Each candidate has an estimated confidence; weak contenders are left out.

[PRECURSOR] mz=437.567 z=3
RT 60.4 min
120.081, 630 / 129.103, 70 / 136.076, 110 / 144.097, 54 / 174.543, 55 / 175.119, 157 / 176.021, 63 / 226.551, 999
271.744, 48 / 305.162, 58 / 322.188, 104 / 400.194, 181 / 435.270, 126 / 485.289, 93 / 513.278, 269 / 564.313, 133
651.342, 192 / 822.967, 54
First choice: NREIFSEIFR
Certainty: 0.99
Modifications: none; Matched intensity: 54%; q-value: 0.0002; Measured neutral mass: 1309.679 Da; Order not shown by the fragments: N1-E3
Explained peaks: 175.12 -> y1; 322.19 -> y2; 435.27 -> y3; 564.31 -> y4; 651.34 -> y5; 400.19 -> b3; 513.28 -> b4; 305.16 -> y2-NH3; 120.08 -> imm. F

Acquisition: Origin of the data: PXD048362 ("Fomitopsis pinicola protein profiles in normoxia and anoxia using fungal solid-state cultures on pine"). The sample was obtained from Fomitopsis pinicola. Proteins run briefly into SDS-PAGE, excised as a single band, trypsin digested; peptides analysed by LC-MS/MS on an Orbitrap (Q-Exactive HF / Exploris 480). The digest was prepared with trypsin. Spectra were acquired on Orbitrap Exploris 480.